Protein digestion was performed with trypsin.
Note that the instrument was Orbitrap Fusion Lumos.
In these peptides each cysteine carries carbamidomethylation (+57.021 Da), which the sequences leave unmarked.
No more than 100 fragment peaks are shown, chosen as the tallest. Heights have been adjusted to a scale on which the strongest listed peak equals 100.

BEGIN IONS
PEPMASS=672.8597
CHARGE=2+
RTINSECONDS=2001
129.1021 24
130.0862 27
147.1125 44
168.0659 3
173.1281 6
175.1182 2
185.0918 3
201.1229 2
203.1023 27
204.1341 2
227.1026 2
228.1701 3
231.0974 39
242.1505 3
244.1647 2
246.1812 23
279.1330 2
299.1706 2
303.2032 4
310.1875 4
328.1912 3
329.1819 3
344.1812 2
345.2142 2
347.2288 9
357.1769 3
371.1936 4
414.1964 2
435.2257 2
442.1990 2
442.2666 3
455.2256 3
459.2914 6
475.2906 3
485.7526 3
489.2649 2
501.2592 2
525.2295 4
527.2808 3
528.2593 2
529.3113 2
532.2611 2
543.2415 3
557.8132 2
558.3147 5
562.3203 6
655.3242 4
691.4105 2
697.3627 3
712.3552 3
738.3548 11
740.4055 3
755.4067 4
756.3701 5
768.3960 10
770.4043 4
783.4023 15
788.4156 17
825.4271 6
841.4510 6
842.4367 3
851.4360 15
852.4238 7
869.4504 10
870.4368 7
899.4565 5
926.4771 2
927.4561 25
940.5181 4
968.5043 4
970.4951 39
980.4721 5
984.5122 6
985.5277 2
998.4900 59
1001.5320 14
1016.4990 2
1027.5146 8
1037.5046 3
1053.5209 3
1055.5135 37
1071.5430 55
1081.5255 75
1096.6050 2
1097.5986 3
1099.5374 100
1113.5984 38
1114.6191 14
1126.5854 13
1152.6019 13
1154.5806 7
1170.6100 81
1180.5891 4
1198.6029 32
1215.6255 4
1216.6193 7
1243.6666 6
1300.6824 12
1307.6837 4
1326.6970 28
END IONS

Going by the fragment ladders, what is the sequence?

Precursor m/z = 672.8597, charge = 2+, neutral mass = 1343.705 Da.

From a start of water plus a proton (19.018), the y ions read from the C-terminal end:
y1 147.1125: +128.0947 = K
y2 246.1812: +99.0687 = V
y3 347.2288: +101.0476 = T
y ion 475.2906: +128.0618 = a gap, perhaps Q, or A + G
y ion 562.3203: +87.0297 = S
y ion 788.4156: +226.0953 = a gap, perhaps E + P
y ion 1001.5320: +213.1164 = a gap, perhaps G + R, or N + V
y ion 1114.6191: +113.0871 = L/I
y ion 1243.6666: +129.0475 = E
What remains between the final y ion and the whole peptide (MH+)? 101.05 = T

The b series is read from the N-terminus and starts from a proton (1.007):
b2 231.0974: +230.0901 = a gap, perhaps E + T, or M + V
b3 344.1812: +113.0838 = L/I
b ion 783.4023: +439.2211 = an unassigned stretch
b ion 870.4368: +87.0345 = S
b ion 927.4561: +57.0193 = G
b ion 998.4900: +71.0339 = A
b ion 1099.5374: +101.0474 = T
b ion 1198.6029: +99.0655 = V
Last b ion to whole peptide (MH+, less water): 128.10 = K

Reading, N- to C-terminus: TEL[gap 213.1164][gap 226.0953]SGATVK (unresolved stretches are given as masses). Read L as L or I.

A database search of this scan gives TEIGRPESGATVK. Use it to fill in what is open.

GR accounts for the 213.1164 gap (calc. 213.123).
PE accounts for the 226.0953 gap (calc. 226.095).
Whole peptide: calculated 1343.704 Da, measured 1343.705.

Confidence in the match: 99%
Fragment ions:
129.1021: y1-H2O
130.0862: y1-NH3
147.1125: y1
173.1281: internal-TV-CO
201.1229: internal-TV
203.1023: a2
227.1026: internal-PE
228.1701: y2-H2O
231.0974: b2
246.1812: y2
329.1819: internal-GATV
344.1812: b3
347.2288: y3
455.2256: b9-H2O²⁺
475.2906: y5
543.2415: internal-PESGAT
557.8132: y11²⁺
562.3203: y6
755.4067: a7
770.4043: y8-H2O
783.4023: b7
788.4156: y8
842.4367: a8
852.4238: b8-H2O
870.4368: b8
899.4565: a9
927.4561: b9
970.4951: a10
980.4721: b10-H2O
984.5122: y10-NH3
998.4900: b10
1001.5320: y10
1071.5430: a11
1081.5255: b11-H2O
1096.6050: y11-H2O
1097.5986: y11-NH3
1099.5374: b11
1114.6191: y11
1170.6100: a12
1180.5891: b12-H2O
1198.6029: b12
1243.6666: y12